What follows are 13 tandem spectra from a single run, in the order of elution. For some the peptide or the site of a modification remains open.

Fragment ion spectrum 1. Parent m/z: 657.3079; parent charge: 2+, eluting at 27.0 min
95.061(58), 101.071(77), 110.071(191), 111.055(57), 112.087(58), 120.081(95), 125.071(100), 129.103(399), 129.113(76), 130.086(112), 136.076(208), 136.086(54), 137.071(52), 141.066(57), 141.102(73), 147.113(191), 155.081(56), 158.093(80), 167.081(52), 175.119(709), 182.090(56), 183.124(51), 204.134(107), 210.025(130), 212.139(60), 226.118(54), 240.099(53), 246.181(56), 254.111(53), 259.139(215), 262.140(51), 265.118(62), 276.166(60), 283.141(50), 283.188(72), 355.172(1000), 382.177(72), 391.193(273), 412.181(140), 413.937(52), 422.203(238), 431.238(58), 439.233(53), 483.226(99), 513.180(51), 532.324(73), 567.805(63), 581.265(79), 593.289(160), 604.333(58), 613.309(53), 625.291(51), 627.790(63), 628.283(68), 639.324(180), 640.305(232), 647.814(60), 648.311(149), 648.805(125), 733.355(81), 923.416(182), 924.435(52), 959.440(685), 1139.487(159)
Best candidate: [Delta:H(2)C(2)]-RGDPELNDTDR [fairly confident]
Error: +0.4 ppm
Source protein: Lactase/phlorizin hydrolase (Lct, F8VPT3)
Species: Mus musculus
Order not shown by the fragments: G2-D3, P4-E5, L6-D8, T9-D10
Assigned peaks: 112.09 (imm. R-NH3) | 129.11 (imm. R) | 158.09 (y_1-NH3) | 175.12 (y_1) | 183.12 (b_1) | 355.17 (b_3) | 391.19 (y_3) | 581.27 (b_5) | 923.42 (b_8) | 959.44 (y_8) | 1139.49 (b_10)

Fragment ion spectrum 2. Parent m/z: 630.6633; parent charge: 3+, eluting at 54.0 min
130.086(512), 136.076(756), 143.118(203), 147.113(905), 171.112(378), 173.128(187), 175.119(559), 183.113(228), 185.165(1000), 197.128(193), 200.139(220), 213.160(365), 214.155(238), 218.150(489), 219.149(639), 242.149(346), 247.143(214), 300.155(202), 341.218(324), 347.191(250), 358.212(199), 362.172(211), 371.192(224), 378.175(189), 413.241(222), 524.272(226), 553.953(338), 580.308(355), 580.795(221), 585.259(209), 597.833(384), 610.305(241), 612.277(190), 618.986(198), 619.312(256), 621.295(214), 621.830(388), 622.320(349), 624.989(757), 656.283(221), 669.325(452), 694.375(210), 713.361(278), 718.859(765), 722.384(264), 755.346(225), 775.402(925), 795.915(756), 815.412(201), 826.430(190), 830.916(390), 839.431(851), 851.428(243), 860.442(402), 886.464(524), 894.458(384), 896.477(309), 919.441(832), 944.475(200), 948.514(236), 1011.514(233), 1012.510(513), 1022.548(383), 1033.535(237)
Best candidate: [Acetyl]-KEFGGGHIKDEVFGTVK [tentative]
Assigned peaks: 130.09 (y_1-NH3) | 143.12 (a_1) | 147.11 (y_1) | 171.11 (b_1) | 300.16 (b_2) | 378.18 (b_7^2) | 624.99 (precursor-NH3^3) | 722.38 (y_14^2) | 755.35 (b_7) | 795.92 (y_15^2) | 851.43 (y_16-H2O^2) | 860.44 (y_16^2) | 894.46 (y_8) | 1022.55 (y_9)

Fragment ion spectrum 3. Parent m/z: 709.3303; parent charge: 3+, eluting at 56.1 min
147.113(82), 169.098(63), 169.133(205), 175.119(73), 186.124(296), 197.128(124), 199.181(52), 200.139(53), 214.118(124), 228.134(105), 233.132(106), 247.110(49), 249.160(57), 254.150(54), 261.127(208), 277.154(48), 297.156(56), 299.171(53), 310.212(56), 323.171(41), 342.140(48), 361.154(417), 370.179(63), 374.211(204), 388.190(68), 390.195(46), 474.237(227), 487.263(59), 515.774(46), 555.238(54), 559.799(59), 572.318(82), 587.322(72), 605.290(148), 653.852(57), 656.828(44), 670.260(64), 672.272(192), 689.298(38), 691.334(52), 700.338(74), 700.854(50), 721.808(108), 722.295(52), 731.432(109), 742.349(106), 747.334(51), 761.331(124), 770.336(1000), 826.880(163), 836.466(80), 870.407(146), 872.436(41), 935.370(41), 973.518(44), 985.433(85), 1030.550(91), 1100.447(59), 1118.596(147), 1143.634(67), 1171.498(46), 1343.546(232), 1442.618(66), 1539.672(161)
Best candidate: NVM[Oxidation]LLPVGS[Formyl]ADDGAHSQNEK [fairly confident]
Error: -2.6 ppm
Source protein: Cytosolic non-specific dipeptidase (Cndp2, Q9D1A2)
Species: Mus musculus
Order not shown by the fragments: N1-V2, G8-S9, A10-D11, G13-A14, S16-Q17, N18-E19
Assigned peaks: 147.11 (y_1) | 169.13 (int. PV-CO) | 186.12 (a_2) | 197.13 (int. PV) | 214.12 (b_2) | 233.13 (int. M[Oxidation]L-CO) | 247.11 (int. VM[Oxidation]) | 254.15 (int. PVG) | 261.13 (int. M[Oxidation]L) | 297.16 (b_3-CH4SO) | 310.21 (int. LPV) | 361.15 (b_3) | 374.21 (int. M[Oxidation]LL) | 390.20 (y_3) | 474.24 (b_4) | 555.24 (int. PVGS[Formyl]AD) | 587.32 (b_5) | 605.29 (y_5) | 672.27 (y_13^2) | 721.81 (y_14^2) | 742.35 (y_6) | 761.33 (y_15-H2O^2) | 770.34 (y_15^2) | 826.88 (y_16^2) | 870.41 (y_8) | 985.43 (y_9) | 1171.50 (y_11) | 1343.55 (y_13) | 1442.62 (y_14) | 1539.67 (y_15)

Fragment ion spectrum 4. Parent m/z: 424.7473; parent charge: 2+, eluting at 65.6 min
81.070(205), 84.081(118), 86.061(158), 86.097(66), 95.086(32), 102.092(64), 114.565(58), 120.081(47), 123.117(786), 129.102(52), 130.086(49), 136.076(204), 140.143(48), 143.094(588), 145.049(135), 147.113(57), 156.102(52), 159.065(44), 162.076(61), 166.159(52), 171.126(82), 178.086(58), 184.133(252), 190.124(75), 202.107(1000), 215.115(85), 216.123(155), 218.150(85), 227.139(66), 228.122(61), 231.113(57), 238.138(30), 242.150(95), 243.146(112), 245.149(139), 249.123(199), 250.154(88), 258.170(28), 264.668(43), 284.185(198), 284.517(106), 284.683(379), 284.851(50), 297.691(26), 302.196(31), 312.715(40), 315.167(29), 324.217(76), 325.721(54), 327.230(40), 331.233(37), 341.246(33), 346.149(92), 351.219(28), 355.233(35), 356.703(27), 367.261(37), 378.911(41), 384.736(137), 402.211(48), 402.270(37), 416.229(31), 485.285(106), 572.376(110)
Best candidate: [Acetyl]-AYGLALAK [tentative]
Assigned peaks: 84.08 (imm. K-NH3) | 86.06 (a_1) | 86.10 (imm. L/I) | 129.10 (y_1-H2O) | 130.09 (y_1-NH3) | 136.08 (imm. Y) | 147.11 (y_1) | 218.15 (y_2) | 249.12 (a_2) | 331.23 (y_3) | 402.27 (y_4) | 572.38 (y_6)

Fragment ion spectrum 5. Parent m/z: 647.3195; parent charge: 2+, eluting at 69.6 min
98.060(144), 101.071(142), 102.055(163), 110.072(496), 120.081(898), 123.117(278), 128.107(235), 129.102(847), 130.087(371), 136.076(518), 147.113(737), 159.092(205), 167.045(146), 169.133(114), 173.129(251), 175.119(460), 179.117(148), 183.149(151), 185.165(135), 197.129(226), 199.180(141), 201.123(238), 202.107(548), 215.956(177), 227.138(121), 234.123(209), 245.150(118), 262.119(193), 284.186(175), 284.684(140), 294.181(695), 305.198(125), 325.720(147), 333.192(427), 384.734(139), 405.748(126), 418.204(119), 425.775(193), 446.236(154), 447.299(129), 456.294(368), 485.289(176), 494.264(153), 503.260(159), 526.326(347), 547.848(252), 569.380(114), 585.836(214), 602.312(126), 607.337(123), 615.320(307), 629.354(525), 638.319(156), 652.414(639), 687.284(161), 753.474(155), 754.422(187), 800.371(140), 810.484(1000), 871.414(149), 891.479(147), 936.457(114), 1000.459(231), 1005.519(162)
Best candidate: [Acetyl]-M[Oxidation]VNHFIAEFK [leaning]
Assigned peaks: 102.06 (imm. E) | 110.07 (imm. H) | 120.08 (imm. F) | 129.10 (y_1-H2O) | 130.09 (y_1-NH3) | 147.11 (y_1) | 294.18 (y_2) | 446.24 (y_7^2) | 494.26 (y_4) | 503.26 (y_8^2) | 607.34 (y_5) | 615.32 (precursor-CH4SO^2) | 638.32 (precursor-H2O^2) | 687.28 (b_5) | 754.42 (y_6) | 800.37 (b_6) | 871.41 (b_7) | 891.48 (y_7) | 936.46 (b_8-CH4SO) | 1000.46 (b_8) | 1005.52 (y_8)

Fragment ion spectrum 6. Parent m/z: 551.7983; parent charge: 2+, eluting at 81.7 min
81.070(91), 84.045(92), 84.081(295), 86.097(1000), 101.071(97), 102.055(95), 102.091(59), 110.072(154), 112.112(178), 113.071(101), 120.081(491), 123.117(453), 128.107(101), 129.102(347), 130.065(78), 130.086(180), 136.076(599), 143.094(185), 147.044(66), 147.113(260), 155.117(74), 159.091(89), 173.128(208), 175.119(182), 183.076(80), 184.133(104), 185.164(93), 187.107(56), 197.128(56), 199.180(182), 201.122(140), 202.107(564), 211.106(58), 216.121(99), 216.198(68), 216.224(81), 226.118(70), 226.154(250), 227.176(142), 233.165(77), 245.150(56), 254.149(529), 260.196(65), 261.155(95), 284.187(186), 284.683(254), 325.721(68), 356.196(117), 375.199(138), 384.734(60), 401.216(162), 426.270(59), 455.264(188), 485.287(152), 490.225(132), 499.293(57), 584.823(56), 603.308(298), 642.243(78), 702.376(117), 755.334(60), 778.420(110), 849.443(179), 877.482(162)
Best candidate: [Delta:H(2)C(2)]-INFVIDNNK [fairly confident]
Error: +0.2 ppm
Source protein: Cold shock domain-containing protein E1 (Csde1, Q91W50)
Species: Mus musculus
Order not shown by the fragments: I1-N2
Assigned peaks: 84.08 (imm. K-NH3) | 86.10 (imm. L/I) | 112.11 (a_1) | 120.08 (imm. F) | 129.10 (y_1-H2O) | 130.09 (y_1-NH3) | 147.11 (y_1) | 226.15 (a_2) | 254.15 (b_2) | 261.16 (y_2) | 375.20 (y_3) | 401.22 (b_3) | 490.23 (y_4) | 603.31 (y_5) | 702.38 (y_6) | 849.44 (y_7)

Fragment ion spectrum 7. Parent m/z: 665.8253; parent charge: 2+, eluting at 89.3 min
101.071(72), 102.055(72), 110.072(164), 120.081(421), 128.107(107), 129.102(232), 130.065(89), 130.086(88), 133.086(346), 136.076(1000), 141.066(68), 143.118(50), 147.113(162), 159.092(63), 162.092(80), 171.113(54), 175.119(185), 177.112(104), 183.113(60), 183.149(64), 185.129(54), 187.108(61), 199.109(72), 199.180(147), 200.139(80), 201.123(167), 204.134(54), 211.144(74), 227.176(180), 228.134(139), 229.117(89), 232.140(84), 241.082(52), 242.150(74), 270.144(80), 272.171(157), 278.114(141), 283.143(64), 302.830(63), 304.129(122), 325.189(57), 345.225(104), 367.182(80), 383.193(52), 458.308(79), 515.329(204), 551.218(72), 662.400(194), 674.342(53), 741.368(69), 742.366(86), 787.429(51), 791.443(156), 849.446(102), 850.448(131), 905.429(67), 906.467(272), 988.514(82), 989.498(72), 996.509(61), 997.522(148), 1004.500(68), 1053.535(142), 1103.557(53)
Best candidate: unknown

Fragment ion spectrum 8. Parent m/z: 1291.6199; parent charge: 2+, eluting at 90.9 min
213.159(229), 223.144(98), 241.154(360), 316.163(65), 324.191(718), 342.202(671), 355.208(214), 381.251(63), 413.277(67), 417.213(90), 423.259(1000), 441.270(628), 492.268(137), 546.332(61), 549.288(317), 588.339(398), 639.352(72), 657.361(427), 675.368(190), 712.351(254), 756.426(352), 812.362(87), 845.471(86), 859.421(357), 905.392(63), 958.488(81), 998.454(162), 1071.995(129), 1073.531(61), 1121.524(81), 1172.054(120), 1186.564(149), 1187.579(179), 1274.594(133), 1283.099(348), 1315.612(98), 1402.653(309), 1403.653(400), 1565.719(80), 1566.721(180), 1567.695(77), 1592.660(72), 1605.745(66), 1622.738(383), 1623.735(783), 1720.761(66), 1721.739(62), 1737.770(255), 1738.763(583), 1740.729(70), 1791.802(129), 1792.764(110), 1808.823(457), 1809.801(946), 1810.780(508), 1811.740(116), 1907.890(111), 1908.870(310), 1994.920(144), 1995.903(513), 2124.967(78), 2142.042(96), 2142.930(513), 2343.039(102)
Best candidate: [Acetyl]-VVTVFSVADGYSENNVFYGHHAK [fairly confident]
Error: +0.6 ppm
Source protein: WD repeat-containing protein 1 (Wdr1, O88342)
Species: Mus musculus
Order not shown by the fragments: V1-V2, H21-K23
Assigned peaks: 213.16 (a_2) | 223.14 (b_2-H2O) | 241.15 (b_2) | 324.19 (b_3-H2O) | 342.20 (b_3) | 355.21 (y_3) | 413.28 (a_4) | 423.26 (b_4-H2O) | 441.27 (b_4) | 492.27 (y_4) | 549.29 (y_5) | 588.34 (b_5) | 657.36 (b_6-H2O) | 675.37 (b_6) | 712.35 (y_6) | 756.43 (b_7-H2O) | 845.47 (b_8) | 859.42 (y_7) | 958.49 (y_8) | 1186.56 (y_10) | 1283.10 (precursor-NH3^2) | 1315.61 (y_11) | 1402.65 (y_12) | 1403.65 (y_12 M+1) | 1565.72 (y_13) | 1622.74 (y_14) | 1720.76 (y_15-NH3) | 1737.77 (y_15) | 1791.80 (y_16-NH3) | 1808.82 (y_16) | 1907.89 (y_17) | 1994.92 (y_18) | 2124.97 (y_19-NH3)

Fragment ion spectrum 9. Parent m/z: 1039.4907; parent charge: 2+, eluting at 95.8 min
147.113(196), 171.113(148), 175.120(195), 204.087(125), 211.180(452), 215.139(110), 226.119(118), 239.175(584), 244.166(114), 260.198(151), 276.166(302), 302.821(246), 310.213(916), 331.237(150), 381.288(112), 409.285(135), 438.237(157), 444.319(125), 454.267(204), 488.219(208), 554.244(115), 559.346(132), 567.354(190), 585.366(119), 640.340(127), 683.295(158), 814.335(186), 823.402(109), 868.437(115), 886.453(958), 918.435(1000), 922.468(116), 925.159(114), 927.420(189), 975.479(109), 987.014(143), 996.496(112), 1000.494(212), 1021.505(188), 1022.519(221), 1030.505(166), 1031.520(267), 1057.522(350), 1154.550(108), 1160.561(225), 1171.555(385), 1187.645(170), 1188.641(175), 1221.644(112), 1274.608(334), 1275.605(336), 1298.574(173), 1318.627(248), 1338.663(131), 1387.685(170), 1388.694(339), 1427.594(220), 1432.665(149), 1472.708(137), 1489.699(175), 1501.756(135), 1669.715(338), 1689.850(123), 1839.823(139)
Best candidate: [Delta:H(2)C(2)]-VLAVNQENEQLMEDYEK [fairly confident]
Error: -0.3 ppm
Source protein: Alpha-actinin-1 (Actn1, Q7TPR4)
Species: Mus musculus
Order not shown by the fragments: V1-L2, N5-Q6, N8-Q10, D14-E16
Assigned peaks: 147.11 (y_1) | 211.18 (a_2) | 239.18 (b_2) | 310.21 (b_3) | 381.29 (a_4) | 409.29 (b_4) | 554.24 (y_4) | 683.30 (y_5) | 814.34 (y_6) | 927.42 (y_7) | 1030.51 (precursor-H2O^2) | 1298.57 (y_10) | 1427.59 (y_11) | 1669.72 (y_13) | 1839.82 (y_15)

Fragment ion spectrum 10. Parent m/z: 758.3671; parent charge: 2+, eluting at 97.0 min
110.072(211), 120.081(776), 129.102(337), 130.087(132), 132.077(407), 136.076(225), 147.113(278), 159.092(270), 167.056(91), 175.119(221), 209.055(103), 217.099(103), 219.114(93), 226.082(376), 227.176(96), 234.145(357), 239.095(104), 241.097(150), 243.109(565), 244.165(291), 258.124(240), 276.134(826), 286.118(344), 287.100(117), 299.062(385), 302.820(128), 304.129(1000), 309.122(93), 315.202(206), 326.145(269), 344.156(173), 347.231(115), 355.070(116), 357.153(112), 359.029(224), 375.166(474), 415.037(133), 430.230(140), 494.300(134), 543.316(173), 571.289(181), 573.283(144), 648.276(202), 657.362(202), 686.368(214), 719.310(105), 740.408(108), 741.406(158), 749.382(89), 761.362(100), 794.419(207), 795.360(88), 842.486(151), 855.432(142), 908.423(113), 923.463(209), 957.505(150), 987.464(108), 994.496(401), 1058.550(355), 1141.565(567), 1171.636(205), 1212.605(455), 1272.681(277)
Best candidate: [Acetyl]-NFAFAEHYFLSK [leaning]
Assigned peaks: 110.07 (imm. H) | 120.08 (imm. F) | 129.10 (y_1-H2O) | 130.09 (y_1-NH3) | 136.08 (imm. Y) | 147.11 (y_1) | 219.11 (int. FA) | 234.15 (y_2) | 276.13 (a_2) | 286.12 (b_2-H2O) | 287.10 (b_2-NH3) | 304.13 (b_2) | 347.23 (y_3) | 357.15 (b_3-H2O) | 375.17 (b_3) | 494.30 (y_4) | 571.29 (y_9^2) | 657.36 (y_5) | 794.42 (y_6) | 923.46 (y_7) | 994.50 (y_8) | 1141.57 (y_9) | 1212.61 (y_10)

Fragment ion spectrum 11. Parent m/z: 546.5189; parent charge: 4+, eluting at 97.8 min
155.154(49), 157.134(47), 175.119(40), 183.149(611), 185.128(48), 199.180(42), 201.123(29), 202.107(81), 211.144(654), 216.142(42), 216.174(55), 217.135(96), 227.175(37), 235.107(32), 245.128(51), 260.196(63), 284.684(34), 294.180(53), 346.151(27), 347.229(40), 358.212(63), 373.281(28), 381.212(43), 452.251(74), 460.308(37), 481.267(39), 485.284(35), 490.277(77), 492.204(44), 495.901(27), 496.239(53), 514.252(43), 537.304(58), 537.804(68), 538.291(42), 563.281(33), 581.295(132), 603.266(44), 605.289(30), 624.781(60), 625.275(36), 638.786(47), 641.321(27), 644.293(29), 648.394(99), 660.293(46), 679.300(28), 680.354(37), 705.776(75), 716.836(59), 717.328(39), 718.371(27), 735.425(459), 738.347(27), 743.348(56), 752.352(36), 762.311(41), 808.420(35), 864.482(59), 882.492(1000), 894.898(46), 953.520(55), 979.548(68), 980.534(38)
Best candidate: LAPITSDPTEAAAVGAVEASFK and a calcium ion in place of two protons (+37.947 Da), position not fixed by the fragments [tentative]
Assigned peaks: 157.13 (a_2) | 185.13 (b_2) | 294.18 (y_2) | 381.21 (y_3) | 452.25 (y_4) | 563.28 (y_5-H2O) | 581.30 (y_5) | 644.29 (y_13^2) | 680.35 (y_6) | 743.35 (y_15^2) | 808.42 (y_8) | 894.90 (y_18^2)

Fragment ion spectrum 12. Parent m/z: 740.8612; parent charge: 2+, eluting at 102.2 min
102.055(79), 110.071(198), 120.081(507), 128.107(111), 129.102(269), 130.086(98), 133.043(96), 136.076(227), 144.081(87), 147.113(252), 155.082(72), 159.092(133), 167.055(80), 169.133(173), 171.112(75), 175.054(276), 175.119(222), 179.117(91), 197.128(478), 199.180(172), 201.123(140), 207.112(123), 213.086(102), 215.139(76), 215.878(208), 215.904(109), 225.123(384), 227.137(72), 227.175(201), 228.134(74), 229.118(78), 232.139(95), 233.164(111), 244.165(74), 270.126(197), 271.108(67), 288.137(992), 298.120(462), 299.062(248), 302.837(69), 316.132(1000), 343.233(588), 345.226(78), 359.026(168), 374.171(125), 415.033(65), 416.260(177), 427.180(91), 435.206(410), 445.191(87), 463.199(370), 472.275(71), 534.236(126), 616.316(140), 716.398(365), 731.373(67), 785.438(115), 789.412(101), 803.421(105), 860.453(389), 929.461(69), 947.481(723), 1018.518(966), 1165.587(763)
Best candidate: [Acetyl]-C[Carbamidomethyl]LFASGSPFEPVK [fairly confident]
Error: +0.7 ppm
Source protein: NAD-dependent malic enzyme, mitochondrial (Me2, Q99KE1)
Species: Mus musculus
Order not shown by the fragments: C1-L2, P8-F9, P11-V12
Assigned peaks: 102.06 (imm. E) | 120.08 (imm. F) | 129.10 (y_1-H2O) | 130.09 (y_1-NH3) | 133.04 (imm. C(cam)) | 147.11 (y_1) | 169.13 (int. PV-CO) | 175.05 (a_1) | 197.13 (int. PV) | 288.14 (a_2) | 298.12 (b_2-H2O) | 316.13 (b_2) | 343.23 (y_3) | 374.17 (int. PFE) | 435.21 (a_3) | 445.19 (b_3-H2O) | 463.20 (b_3) | 472.28 (y_4) | 534.24 (b_4) | 716.40 (y_6) | 803.42 (y_7) | 860.45 (y_8) | 947.48 (y_9) | 1018.52 (y_10) | 1165.59 (y_11)

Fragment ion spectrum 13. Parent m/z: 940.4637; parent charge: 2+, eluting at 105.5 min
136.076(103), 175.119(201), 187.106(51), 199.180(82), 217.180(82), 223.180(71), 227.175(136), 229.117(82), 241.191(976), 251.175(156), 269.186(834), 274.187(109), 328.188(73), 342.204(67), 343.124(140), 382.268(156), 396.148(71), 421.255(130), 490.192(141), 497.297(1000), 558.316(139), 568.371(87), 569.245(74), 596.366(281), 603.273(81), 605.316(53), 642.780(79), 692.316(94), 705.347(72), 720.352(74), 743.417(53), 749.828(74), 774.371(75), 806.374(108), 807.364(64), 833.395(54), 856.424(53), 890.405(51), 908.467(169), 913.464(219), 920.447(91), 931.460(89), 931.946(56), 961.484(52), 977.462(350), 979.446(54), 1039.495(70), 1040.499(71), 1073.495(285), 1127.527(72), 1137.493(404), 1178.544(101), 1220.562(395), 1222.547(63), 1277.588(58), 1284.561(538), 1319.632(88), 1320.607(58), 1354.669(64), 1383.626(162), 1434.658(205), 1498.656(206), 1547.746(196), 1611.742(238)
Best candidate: [Acetyl]-LILDVFC[Carbamidomethyl]GSQM[Oxidation]HFVR [leaning]
Assigned peaks: 175.12 (y_1) | 199.18 (int. IL-CO) | 227.18 (int. IL) | 229.12 (int. LD) | 241.19 (a_2) | 251.18 (b_2-H2O) | 269.19 (b_2) | 274.19 (y_2) | 328.19 (int. LDV) | 342.20 (int. ILD) | 382.27 (b_3) | 421.26 (y_3) | 497.30 (b_4) | 558.32 (y_4) | 568.37 (a_5) | 569.25 (y_9^2) | 596.37 (b_5) | 642.78 (y_10^2) | 692.32 (y_11^2) | 705.35 (y_5) | 749.83 (y_12^2) | 774.37 (y_13-CH4SO^2) | 806.37 (y_13^2) | 908.47 (precursor-CH4SO^2) | 913.46 (y_8-CH4SO) | 920.45 (y_7) | 931.46 (precursor-H2O^2) | 931.95 (precursor-NH3^2) | 977.46 (y_8) | 1073.50 (y_9-CH4SO) | 1137.49 (y_9) | 1220.56 (y_10-CH4SO) | 1284.56 (y_10) | 1319.63 (y_11-CH4SO) | 1383.63 (y_11) | 1434.66 (y_12-CH4SO) | 1498.66 (y_12) | 1547.75 (y_13-CH4SO) | 1611.74 (y_13)

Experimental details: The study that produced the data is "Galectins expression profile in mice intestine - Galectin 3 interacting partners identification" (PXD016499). The analysed material came from Mus musculus. The sample: strain: C57BL/6; material: jejunum enterocytes. enzyme=trypsin. Fragmentation | HCD.